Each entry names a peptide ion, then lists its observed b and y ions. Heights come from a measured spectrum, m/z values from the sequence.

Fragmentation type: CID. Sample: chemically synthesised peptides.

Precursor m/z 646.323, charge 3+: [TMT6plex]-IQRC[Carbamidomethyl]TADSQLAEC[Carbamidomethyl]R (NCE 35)
314.211; 300 (b_3^2+)
335.150; 2200 (y_2)
343.254; 200 (b_1)
394.226; 100 (b_4^2+)
444.750; 200 (b_5^2+)
464.192; 200 (y_3)
471.313; 300 (b_2)
480.268; 300 (b_6^2+)
489.719; 600 (y_8^2+)
535.229; 700 (y_4)
537.782; 10000 (b_7^2+)
581.298; 300 (b_8^2+)
627.414; 200 (b_3)
701.869; 1600 (b_10^2+)
737.388; 1000 (b_11^2+)
776.372; 200 (y_6)
797.857; 300 (y_13^2+)
801.909; 2700 (b_12^2+)
863.404; 3701 (y_7)
881.924; 300 (b_13^2+)
978.431; 300 (y_8)
1049.468; 200 (y_9)
1074.556; 100 (b_7)
1150.516; 100 (y_10)

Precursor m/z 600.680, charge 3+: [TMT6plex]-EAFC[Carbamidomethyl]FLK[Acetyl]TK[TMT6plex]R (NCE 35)
175.119; 700 (y_1)
266.692; 500 (y_2^2+)
317.216; 500 (y_3^2+)
359.213; 2700 (b_1)
402.269; 1300 (y_4^2+)
430.250; 2400 (b_2)
458.811; 800 (y_5^2+)
532.377; 1400 (y_2)
577.318; 2300 (b_3)
584.307; 600 (b_7^2+)
612.360; 1600 (y_7^2+)
633.424; 1100 (y_3)
634.831; 600 (b_8^2+)
685.894; 4199 (y_8^2+)
721.413; 7598 (y_9^2+)
737.349; 3701 (b_4)
803.530; 1300 (y_4)
813.460; 10000 (b_9^2+)
884.417; 3899 (b_5)
916.614; 700 (y_5)
997.501; 2100 (b_6)
1063.682; 300 (y_6)
1167.607; 700 (b_7)
1223.713; 300 (y_7)
1268.655; 300 (b_8)

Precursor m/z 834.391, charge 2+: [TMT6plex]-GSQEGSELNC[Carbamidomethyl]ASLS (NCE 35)
306.166; 588 (y_3)
502.282; 1764 (b_3)
537.234; 1176 (y_5)
631.325; 2939 (b_4)
651.277; 3528 (y_6)
688.346; 1176 (b_5)
764.361; 7057 (y_7)
775.378; 2939 (b_6)
893.403; 1176 (y_8)
904.421; 4704 (b_7)
1017.505; 10000 (b_8)
1037.457; 1176 (y_10)
1131.548; 5291 (b_9)
1291.579; 1764 (b_10)
1362.616; 3528 (b_11)
1449.648; 1176 (b_12)

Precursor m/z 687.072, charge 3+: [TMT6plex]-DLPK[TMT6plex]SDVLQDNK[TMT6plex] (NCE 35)
345.197; 1200 (b_1)
376.276; 300 (y_1)
456.800; 300 (b_4^2+)
458.281; 700 (b_2)
473.282; 400 (y_6^2+)
490.319; 2800 (y_2)
500.316; 200 (b_5^2+)
557.829; 10000 (b_6^2+)
605.346; 800 (y_3)
607.363; 1500 (b_7^2+)
663.905; 1899 (b_8^2+)
727.935; 1200 (b_9^2+)
733.404; 800 (y_4)
752.940; 100 (y_9^2+)
785.448; 4800 (b_10^2+)
801.467; 1899 (y_10^2+)
842.470; 500 (b_11^2+)
846.488; 700 (y_5)
858.009; 2300 (y_11^2+)
945.557; 2800 (y_6)
1060.584; 100 (y_7)
1114.651; 200 (b_6)
1147.616; 100 (y_8)

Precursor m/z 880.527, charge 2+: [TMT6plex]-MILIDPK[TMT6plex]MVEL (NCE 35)
361.211; 700 (b_1)
474.295; 1000 (b_2)
587.379; 1300 (b_3)
635.404; 500 (b_7^2+)
643.883; 100 (y_9^2+)
700.463; 2200 (b_4)
750.458; 1899 (b_9^2+)
814.980; 6099 (b_10^2+)
815.490; 10000 (b_5)
848.511; 2000 (y_5)
945.564; 7798 (y_6)
1060.591; 1000 (y_7)
1173.675; 700 (y_8)
1286.759; 600 (y_9)
1399.843; 500 (y_10)
1400.841; 200 (b_8)

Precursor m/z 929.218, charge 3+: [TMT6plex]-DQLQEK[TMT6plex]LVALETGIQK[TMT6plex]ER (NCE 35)
345.197; 2263 (b_1)
451.785; 189 (y_5^2+)
473.256; 1320 (b_2)
480.295; 377 (y_6^2+)
530.819; 2452 (y_7^2+)
586.340; 2075 (b_3)
595.341; 377 (y_8^2+)
600.853; 6035 (b_6^2+)
651.883; 754 (y_9^2+)
657.395; 8298 (b_7^2+)
661.419; 754 (y_3)
687.401; 1132 (y_10^2+)
706.929; 6790 (b_8^2+)
714.398; 1886 (b_4)
736.935; 566 (y_11^2+)
742.448; 10000 (b_9^2+)
789.478; 1132 (y_4)
793.477; 943 (y_12^2+)
798.990; 3583 (b_10^2+)
843.441; 3395 (b_5)
863.511; 4338 (b_11^2+)
902.562; 1886 (y_5)
914.035; 1697 (b_12^2+)
942.546; 1697 (b_13^2+)
959.584; 2829 (y_6)
972.106; 3206 (y_13^2+)
999.088; 1132 (b_14^2+)
1036.628; 2075 (y_14^2+)
1060.631; 4904 (y_7)
1063.117; 754 (b_15^2+)
1100.657; 1886 (y_15^2+)
1157.199; 1886 (y_16^2+)
1189.674; 3583 (y_8)
1200.699; 1132 (b_6)
1221.228; 2452 (y_17^2+)
1241.746; 1132 (b_16^2+)
1302.758; 2829 (y_9)
1306.267; 6035 (b_17^2+)
1313.783; 4715 (b_7)
1373.795; 4904 (y_10)
1412.851; 943 (b_8)
1472.863; 1697 (y_11)
1483.888; 566 (b_9)
1585.948; 754 (y_12)
1596.973; 377 (b_10)
1726.015; 754 (b_11)

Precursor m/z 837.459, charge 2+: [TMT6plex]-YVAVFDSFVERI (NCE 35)
288.203; 370 (y_2)
393.234; 2222 (b_1)
492.302; 1666 (b_2)
516.314; 185 (y_4)
563.339; 2222 (b_3)
641.346; 370 (y_11^2+)
662.407; 2593 (b_4)
663.382; 1111 (y_5)
750.414; 10000 (y_6)
771.911; 6294 (b_11^2+)
809.476; 7036 (b_5)
865.441; 741 (y_7)
924.503; 8706 (b_6)
1011.535; 741 (b_7)
1012.510; 2037 (y_8)
1111.578; 1482 (y_9)
1158.603; 741 (b_8)
1182.615; 2593 (y_10)
1257.672; 741 (b_9)
1281.684; 2222 (y_11)
1386.714; 1111 (b_10)

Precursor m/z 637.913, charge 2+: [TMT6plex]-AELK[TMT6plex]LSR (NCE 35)
262.151; 800 (y_2)
301.207; 2700 (b_1)
366.750; 400 (y_4^2+)
375.235; 1600 (y_3)
423.292; 3701 (y_5^2+)
430.250; 7798 (b_2)
450.800; 4600 (b_4^2+)
487.813; 1400 (y_6^2+)
507.342; 5498 (b_5^2+)
543.334; 2200 (b_3)
550.858; 10000 (b_6^2+)
732.493; 2200 (y_4)
845.577; 7500 (y_5)
900.592; 3501 (b_4)
974.620; 3799 (y_6)
1013.676; 1801 (b_5)
1100.708; 7500 (b_6)

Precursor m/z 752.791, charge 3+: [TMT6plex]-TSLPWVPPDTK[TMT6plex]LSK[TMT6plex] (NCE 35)
331.218; 400 (b_1)
376.276; 500 (y_1)
418.250; 1100 (b_2)
463.308; 400 (y_2)
467.328; 200 (y_4^2+)
517.852; 6201 (y_5^2+)
531.334; 3301 (b_3)
575.366; 700 (y_6^2+)
576.392; 500 (y_3)
623.892; 500 (y_7^2+)
628.387; 200 (b_4)
672.419; 10000 (y_8^2+)
721.953; 700 (y_9^2+)
814.466; 1801 (b_5)
840.990; 400 (b_11^2+)
863.519; 5601 (y_11^2+)
897.532; 200 (b_12^2+)
913.534; 4399 (b_6)
920.061; 200 (y_12^2+)
933.650; 100 (y_4)
941.048; 300 (b_13^2+)
963.577; 200 (y_13^2+)
1034.697; 300 (y_5)
1149.724; 100 (y_6)
1222.667; 1100 (b_9)
1246.777; 400 (y_7)
1343.830; 2100 (y_8)

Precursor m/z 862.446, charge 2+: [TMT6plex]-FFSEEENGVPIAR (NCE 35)
246.156; 100 (y_2)
377.239; 4399 (b_1)
456.293; 6099 (y_4)
524.307; 3401 (b_2)
555.361; 600 (y_5)
611.339; 2000 (b_3)
612.383; 2600 (y_6)
726.426; 7100 (y_7)
740.382; 5200 (b_4)
855.468; 1600 (y_8)
869.424; 3000 (b_5)
984.511; 5200 (y_9)
998.467; 4500 (b_6)
1112.510; 1899 (b_7)
1113.553; 2800 (y_10)
1169.531; 5601 (b_8)
1200.585; 5498 (y_11)
1268.600; 10000 (b_9)
1347.654; 7002 (y_12)
1365.652; 100 (b_10)
1478.736; 700 (b_11)
1549.774; 1200 (b_12)

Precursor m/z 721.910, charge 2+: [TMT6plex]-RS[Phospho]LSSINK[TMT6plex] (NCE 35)
345.721; 600 (y_4^2+)
376.276; 3301 (y_1)
377.197; 800 (b_4^2+)
386.271; 4399 (b_1)
490.319; 3101 (y_2)
529.278; 100 (y_7^2+)
534.276; 1300 (b_7^2+)
553.270; 200 (b_2)
603.403; 2800 (y_3)
666.354; 1801 (b_3)
690.435; 10000 (y_4)
753.386; 500 (b_4)
777.467; 3101 (y_5)
840.418; 200 (b_5)
890.551; 3000 (y_6)
953.502; 600 (b_6)
1057.549; 1801 (y_7)
1067.545; 1801 (b_7)

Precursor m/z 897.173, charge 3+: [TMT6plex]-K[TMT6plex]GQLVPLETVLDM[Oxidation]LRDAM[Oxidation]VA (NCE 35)
386.758; 300 (b_3^2+)
443.300; 800 (b_4^2+)
492.834; 3000 (b_5^2+)
522.223; 200 (y_5)
541.360; 200 (b_6^2+)
583.781; 200 (y_10^2+)
587.428; 100 (b_1)
597.902; 600 (b_7^2+)
644.450; 100 (b_2)
662.424; 1400 (b_8^2+)
678.324; 500 (y_6)
683.839; 200 (y_12^2+)
712.948; 1300 (b_9^2+)
748.360; 200 (y_13^2+)
762.482; 2200 (b_10^2+)
772.508; 300 (b_3)
791.408; 800 (y_7)
804.902; 200 (y_14^2+)
819.024; 1500 (b_11^2+)
853.429; 1100 (y_15^2+)
876.537; 10000 (b_12^2+)
885.592; 400 (b_4)
938.443; 700 (y_8)
950.055; 600 (b_13^2+)
959.505; 100 (y_17^2+)
984.661; 2100 (b_5)
1006.597; 700 (b_14^2+)
1023.534; 100 (y_18^2+)
1052.045; 100 (y_19^2+)
1053.470; 1000 (y_9)
1084.647; 800 (b_15^2+)
1142.161; 300 (b_16^2+)
1166.554; 1100 (y_10)
1177.680; 1200 (b_17^2+)
1194.797; 200 (b_7)
1251.197; 1600 (b_18^2+)
1265.623; 400 (y_11)
1366.671; 300 (y_12)
1637.040; 100 (b_11)
1705.850; 600 (y_15)

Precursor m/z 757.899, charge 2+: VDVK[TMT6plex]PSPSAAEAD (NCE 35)
405.162; 200 (y_4)
476.199; 100 (y_5)
520.303; 100 (b_8^2+)
555.821; 300 (b_9^2+)
591.340; 1600 (b_10^2+)
601.317; 700 (y_10^2+)
650.851; 300 (y_11^2+)
655.861; 7202 (b_11^2+)
660.284; 1300 (y_7)
671.429; 6001 (b_4)
691.380; 10000 (b_12^2+)
708.364; 100 (y_12^2+)
844.368; 4600 (y_9)
855.514; 1400 (b_6)
1039.599; 400 (b_8)
1110.636; 800 (b_9)
1181.673; 700 (b_10)
1201.626; 100 (y_10)